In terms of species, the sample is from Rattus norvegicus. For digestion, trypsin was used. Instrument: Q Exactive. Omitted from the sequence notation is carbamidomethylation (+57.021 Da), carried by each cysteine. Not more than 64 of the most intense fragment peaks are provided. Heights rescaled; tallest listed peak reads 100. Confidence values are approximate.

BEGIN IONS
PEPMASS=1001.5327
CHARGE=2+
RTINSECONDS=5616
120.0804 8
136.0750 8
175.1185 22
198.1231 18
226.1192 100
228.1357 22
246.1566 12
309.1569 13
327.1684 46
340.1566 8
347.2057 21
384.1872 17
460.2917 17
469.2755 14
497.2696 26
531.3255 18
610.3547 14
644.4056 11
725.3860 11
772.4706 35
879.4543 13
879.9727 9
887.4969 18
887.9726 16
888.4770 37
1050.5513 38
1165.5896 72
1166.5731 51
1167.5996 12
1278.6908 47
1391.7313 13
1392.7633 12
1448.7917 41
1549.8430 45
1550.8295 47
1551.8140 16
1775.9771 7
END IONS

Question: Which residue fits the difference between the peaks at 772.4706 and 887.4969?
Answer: The residue mass of aspartate (D) is 115.0269, which matches the gap of 115.0263.

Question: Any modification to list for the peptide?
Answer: No modification to report.

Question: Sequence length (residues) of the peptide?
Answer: Peptide length = 18 residues.

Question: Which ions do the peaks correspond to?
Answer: y1 = 175.12 | y2 = 246.16 | y3 = 347.21 | y4 = 460.29 | y5 = 531.33 | y6 = 644.41 | y7 = 772.47 | y8 = 887.50 | y9 = 1050.55 | y10 = 1165.59 | y11 = 1278.69 | y12 = 1391.73 | y13 = 1448.79 | y14 = 1549.84 | y16^2 = 887.97 | b2 = 228.14 | y16-NH3^2 = 879.45 | internal-PQ-CO = 198.12 | internal-PQ = 226.12 | internal-PQT-H2O = 309.16 | internal-PQT = 327.17 | internal-PQTG = 384.19 | internal-PQTGL = 497.27 | internal-PQTGLI = 610.35 | Y immonium = 136.08

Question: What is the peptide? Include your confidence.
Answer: LNPQTGLIDYDQLALTAR
Conf.: very high

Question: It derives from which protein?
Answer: Serine hydroxymethyltransferase (Shmt2, A6HQW0), residues 197 to 214.